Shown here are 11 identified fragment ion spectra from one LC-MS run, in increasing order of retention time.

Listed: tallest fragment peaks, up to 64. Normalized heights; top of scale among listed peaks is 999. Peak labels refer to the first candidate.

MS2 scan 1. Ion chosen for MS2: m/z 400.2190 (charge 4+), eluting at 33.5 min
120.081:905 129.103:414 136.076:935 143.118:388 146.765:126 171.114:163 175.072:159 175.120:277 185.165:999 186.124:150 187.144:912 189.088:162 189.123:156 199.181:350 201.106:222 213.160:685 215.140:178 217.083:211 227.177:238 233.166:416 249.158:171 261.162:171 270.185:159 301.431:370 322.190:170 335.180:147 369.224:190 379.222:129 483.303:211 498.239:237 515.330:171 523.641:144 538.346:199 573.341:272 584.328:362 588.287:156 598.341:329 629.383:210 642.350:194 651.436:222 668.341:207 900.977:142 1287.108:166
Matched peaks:
mz,ion
187.144,a2
584.328,y10²⁺
175.120,y1
651.436,y5
483.303,y8²⁺
538.346,y4
215.140,b2
261.162,y4-NH3²⁺
First choice: TLTDSDEGKLHILR 0.90
Formula: C68H116N20O24; Species: Danio rerio

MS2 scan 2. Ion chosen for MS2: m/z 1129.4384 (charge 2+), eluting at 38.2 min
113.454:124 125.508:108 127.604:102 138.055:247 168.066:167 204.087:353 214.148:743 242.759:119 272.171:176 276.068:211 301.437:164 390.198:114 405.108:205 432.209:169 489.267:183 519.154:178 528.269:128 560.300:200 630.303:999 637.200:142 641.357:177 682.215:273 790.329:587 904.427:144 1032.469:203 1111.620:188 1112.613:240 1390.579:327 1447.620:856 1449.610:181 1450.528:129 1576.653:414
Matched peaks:
mz,ion
630.303,y5
1447.620,y12
790.329,y6
1576.653,y13
1390.579,y11
682.215,b5
276.068,b2
405.108,b3
1032.469,y8
519.154,b4
272.171,y2
432.209,y3
1450.528,b12-H2O
First choice: C(+57.02)DENYEGPTC(+57.02)EIC(+57.02)PTC(+57.02)PR 0.99
Formula: C89H136N26O35S4; Species: Danio rerio

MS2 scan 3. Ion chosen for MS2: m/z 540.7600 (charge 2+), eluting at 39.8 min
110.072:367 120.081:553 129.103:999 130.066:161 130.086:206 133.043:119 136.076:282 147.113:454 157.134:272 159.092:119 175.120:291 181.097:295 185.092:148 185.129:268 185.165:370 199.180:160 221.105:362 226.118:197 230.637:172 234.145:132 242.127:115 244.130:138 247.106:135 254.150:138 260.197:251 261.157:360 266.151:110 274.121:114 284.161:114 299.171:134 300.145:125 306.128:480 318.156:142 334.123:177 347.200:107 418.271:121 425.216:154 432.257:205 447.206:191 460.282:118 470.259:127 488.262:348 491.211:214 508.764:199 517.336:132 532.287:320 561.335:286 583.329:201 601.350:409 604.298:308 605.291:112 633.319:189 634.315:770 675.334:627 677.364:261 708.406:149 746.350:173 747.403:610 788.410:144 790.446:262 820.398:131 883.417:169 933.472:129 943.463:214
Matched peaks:
mz,ion
634.315,y6
747.403,y7
306.128,a2
175.120,y1
432.257,y4
508.764,prec-CH4SO²⁺
447.206,b3
334.123,b2
933.472,y8
159.092,W immonium
First choice: M(+15.99)WISDVTGR 0.99
Formula: C46H73N13O15S; Species: Danio rerio

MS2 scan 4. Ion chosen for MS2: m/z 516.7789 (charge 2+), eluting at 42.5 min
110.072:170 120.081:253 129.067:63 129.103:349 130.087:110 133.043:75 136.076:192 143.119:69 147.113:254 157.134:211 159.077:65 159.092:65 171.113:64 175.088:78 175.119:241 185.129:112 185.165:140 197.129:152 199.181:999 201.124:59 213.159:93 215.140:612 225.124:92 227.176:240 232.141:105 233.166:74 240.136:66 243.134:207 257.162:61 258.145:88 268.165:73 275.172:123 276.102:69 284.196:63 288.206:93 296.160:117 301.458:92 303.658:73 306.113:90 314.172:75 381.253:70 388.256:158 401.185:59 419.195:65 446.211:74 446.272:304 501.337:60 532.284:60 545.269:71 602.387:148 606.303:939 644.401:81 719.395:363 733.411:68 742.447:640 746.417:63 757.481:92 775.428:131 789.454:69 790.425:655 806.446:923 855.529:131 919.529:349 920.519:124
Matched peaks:
mz,ion
606.303,y5
790.425,y7
215.140,a2
719.395,y6
446.272,y4
175.119,y1
243.134,b2
296.160,b3-H2O
232.141,y2
225.124,b2-H2O
133.043,C(cam) immonium
314.172,b3
446.211,internal AIC(+57.02)T
303.658,y5²⁺
First choice: ELAIC(+57.02)TIGR 0.99
Formula: C43H77N13O14S; Species: Danio rerio

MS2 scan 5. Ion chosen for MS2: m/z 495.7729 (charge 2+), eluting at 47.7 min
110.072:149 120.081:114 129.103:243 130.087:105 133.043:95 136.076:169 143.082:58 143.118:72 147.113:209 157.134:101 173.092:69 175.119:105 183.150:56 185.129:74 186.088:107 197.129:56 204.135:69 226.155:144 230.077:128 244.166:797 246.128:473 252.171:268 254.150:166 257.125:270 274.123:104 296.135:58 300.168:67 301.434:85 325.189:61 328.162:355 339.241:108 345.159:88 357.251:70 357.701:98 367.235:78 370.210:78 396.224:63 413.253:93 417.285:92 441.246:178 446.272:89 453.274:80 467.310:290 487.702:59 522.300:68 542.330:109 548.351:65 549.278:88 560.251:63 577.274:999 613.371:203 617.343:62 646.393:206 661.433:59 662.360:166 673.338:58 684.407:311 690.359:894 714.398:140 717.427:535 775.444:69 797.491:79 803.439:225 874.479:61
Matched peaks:
mz,ion
717.427,y7
246.128,a2
646.393,y6
542.330,y5-NH3
175.119,y1
274.123,b2
133.043,a1
446.272,y4
345.159,b3
First choice: C(+57.02)LASLASLR 0.98
Formula: C41H75N13O13S; Species: Danio rerio

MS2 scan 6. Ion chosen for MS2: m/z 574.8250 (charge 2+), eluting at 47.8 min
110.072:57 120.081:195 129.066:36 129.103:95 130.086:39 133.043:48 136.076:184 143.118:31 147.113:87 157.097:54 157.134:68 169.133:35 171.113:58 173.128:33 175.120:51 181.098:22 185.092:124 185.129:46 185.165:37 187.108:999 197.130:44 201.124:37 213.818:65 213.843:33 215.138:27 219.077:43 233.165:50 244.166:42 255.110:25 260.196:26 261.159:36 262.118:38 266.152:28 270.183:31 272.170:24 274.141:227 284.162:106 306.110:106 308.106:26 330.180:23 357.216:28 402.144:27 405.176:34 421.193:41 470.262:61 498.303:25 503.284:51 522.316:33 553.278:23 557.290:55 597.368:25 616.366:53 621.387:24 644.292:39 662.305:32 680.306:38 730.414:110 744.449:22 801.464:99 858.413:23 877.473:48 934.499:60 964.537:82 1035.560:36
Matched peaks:
mz,ion
120.081,F immonium
136.076,Y immonium
801.464,y7
129.103,y1-H2O
147.113,y1
964.537,y8
157.134,a2
110.072,H immonium
185.129,b2
130.086,y1-NH3
1035.560,y9
597.368,y5
498.303,y4
330.180,b3-H2O
744.449,y6
First choice: LAYGFVTLHK 0.99
Formula: C56H85N13O13; Species: Danio rerio
Probable co-eluting peptide: AGSGFNINELK [z=2] - b2 129.066, y2 260.196, y4 503.284, y5 616.366, y6 730.414, y8 934.499

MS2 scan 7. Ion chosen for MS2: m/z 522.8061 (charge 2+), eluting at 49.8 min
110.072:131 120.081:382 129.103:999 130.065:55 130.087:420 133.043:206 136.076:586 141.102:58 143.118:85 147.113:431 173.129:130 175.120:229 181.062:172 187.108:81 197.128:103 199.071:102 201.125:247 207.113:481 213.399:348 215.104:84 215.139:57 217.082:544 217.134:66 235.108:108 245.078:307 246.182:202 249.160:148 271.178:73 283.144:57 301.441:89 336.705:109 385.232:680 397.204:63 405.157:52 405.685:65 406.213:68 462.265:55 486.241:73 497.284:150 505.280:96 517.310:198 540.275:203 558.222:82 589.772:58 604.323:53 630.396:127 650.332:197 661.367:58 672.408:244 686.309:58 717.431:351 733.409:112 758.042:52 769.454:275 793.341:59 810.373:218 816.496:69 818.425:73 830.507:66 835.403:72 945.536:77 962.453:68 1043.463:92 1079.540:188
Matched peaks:
mz,ion
717.431,y6
769.454,b7
175.120,y1
517.310,y4
630.396,y5
215.104,b2
187.108,a2
945.536,y8
830.507,y7
397.204,b4-H2O
First choice: VDLSIIQTR 0.90
Formula: C45H81N13O15; Species: Danio rerio

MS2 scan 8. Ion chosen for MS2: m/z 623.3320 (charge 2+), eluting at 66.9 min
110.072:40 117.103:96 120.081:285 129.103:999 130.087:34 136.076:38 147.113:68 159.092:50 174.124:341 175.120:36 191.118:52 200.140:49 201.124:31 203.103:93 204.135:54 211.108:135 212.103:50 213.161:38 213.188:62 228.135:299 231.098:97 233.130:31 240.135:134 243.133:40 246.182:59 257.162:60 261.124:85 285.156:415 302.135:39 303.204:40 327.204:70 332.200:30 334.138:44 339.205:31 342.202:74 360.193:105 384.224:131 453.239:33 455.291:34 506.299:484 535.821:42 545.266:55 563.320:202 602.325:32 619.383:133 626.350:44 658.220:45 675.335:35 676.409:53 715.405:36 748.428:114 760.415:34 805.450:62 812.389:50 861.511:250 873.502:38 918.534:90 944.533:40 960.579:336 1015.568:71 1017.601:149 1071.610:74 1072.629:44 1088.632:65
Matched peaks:
mz,ion
129.103,y1-H2O
231.098,b2
203.103,a2
1015.568,y9
147.113,y1
944.533,y8
302.135,b3
873.502,y7
760.415,y6
130.087,y1-NH3
First choice: TEAAIEELLEK 0.90
Formula: C54H92N12O21; Species: Danio rerio

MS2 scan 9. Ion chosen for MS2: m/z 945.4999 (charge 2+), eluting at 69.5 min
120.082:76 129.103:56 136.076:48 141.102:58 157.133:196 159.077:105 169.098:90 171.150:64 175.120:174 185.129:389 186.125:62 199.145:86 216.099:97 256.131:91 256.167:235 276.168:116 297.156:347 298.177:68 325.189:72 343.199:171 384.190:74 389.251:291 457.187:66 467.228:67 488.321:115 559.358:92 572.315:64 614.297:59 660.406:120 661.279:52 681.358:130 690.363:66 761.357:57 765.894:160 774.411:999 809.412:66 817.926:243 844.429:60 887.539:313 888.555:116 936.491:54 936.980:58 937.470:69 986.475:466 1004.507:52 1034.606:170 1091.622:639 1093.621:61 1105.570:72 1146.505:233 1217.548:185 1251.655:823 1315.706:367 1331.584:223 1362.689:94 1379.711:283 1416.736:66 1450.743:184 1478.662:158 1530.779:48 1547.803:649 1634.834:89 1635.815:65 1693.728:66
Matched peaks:
mz,ion
774.411,y14²⁺
1251.655,y11
1547.803,y14
1091.622,y10
185.129,b2
297.156,internal PAQ
887.539,y8
389.251,y3
1379.711,y12
817.926,y15²⁺
256.167,b3
157.133,a2
1450.743,y13
175.120,y1
343.199,b4
1034.606,y9
765.894,y14-NH3²⁺
681.358,y12-H2O²⁺
660.406,y6
276.168,y2
488.321,y4
159.077,internal AS
216.099,internal NT
1362.689,y12-NH3
559.358,y5
256.131,internal ASP
169.098,internal PA
1634.834,y15
120.082,F immonium
384.190,internal SPAQ
325.189,b4-H2O
457.187,internal PAQC(+57.02)
690.363,y12²⁺
809.412,y15-NH3²⁺
844.429,y16-H2O²⁺
141.102,internal PA-CO
936.980,prec-NH3²⁺
936.491,prec-H2O²⁺
661.279,internal PAQC(+57.02)GF
1530.779,y14-NH3
First choice: ALASPAQC(+57.02)GFINTAVLTR 0.99
Formula: C82H136N24O25S; Species: Danio rerio

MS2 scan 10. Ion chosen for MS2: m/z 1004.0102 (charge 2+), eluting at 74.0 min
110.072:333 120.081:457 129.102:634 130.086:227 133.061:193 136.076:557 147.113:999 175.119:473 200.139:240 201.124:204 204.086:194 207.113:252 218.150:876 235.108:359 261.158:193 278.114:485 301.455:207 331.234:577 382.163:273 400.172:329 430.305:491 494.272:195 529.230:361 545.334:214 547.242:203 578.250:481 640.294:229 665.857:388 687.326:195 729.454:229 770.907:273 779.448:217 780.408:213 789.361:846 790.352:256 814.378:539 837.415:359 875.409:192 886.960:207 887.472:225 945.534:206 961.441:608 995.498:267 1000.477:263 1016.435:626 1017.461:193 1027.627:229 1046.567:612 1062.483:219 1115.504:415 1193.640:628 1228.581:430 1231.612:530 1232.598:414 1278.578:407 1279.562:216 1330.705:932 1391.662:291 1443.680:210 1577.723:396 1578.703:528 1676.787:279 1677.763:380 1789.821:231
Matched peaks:
mz,ion
147.113,y1
1330.705,y12
218.150,y2
789.361,b14²⁺
129.102,y1-H2O
1193.640,y11
1046.567,y10
961.441,b8
331.234,y3
136.076,Y immonium
814.378,b7
430.305,y4
578.250,b5
120.081,F immonium
1278.578,b11
1577.723,b14
665.857,y12²⁺
235.108,b2
837.415,y15²⁺
110.072,H immonium
1391.662,b12
1676.787,b15
770.907,y14-H2O²⁺
995.498,prec-NH3²⁺
207.113,a2
200.139,y2-H2O
729.454,y7
130.086,y1-NH3
1062.483,b9
545.334,y5
886.960,y16²⁺
945.534,y9
201.124,y2-NH3
687.326,b12-H2O²⁺
First choice: YAVDEVHFTTDIADVLAK 0.99
Formula: C91H139N21O30; Species: Danio rerio

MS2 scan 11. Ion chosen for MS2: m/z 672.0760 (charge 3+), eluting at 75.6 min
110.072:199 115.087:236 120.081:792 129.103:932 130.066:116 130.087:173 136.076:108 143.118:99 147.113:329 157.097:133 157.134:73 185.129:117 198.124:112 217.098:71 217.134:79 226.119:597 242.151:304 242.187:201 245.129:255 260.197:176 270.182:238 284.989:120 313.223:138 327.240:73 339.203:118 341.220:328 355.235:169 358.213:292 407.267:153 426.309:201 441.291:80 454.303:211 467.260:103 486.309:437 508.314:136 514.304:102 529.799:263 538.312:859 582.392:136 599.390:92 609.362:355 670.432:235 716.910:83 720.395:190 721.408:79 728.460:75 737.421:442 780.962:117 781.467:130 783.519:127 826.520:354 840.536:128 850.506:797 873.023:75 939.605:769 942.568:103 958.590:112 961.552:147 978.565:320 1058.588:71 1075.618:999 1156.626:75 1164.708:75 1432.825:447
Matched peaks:
mz,ion
1075.618,y9
129.103,a2
538.312,y9²⁺
850.506,y7
120.081,F immonium
939.605,b9
226.119,internal PQ
1432.825,y12
737.421,y6
486.309,internal LKPF
609.362,y5
826.520,b8
147.113,y1
341.220,b4
978.565,y8
242.151,internal QL
358.213,internal PFL
529.799,y9-NH3²⁺
245.129,internal PF
270.182,b3
454.303,b5
242.187,a3
426.309,a5
720.395,y6-NH3
260.197,y2
130.087,y1-NH3
355.235,internal GIAL
407.267,y3
313.223,a4
508.314,y4
157.097,b2
781.467,y13²⁺ M+1
339.203,internal LPQ
185.129,internal IA
780.962,y13²⁺
198.124,internal PQ-CO
467.260,internal PQLQ
716.910,y12²⁺
217.134,internal PF-CO
873.023,y15²⁺
1164.708,b11
157.134,internal IA-CO
1058.588,y9-NH3
First choice: VGIALKPFLPQLQTTFLK 0.99
Formula: C98H160N22O23; Species: Danio rerio

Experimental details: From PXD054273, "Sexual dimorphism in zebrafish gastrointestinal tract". Species: Danio rerio. Sample details: material: gastrointestinal tract. Enzymatic digestion was performed using trypsin. The spectra come from Q Exactive HF, and fragmentation was by HCD.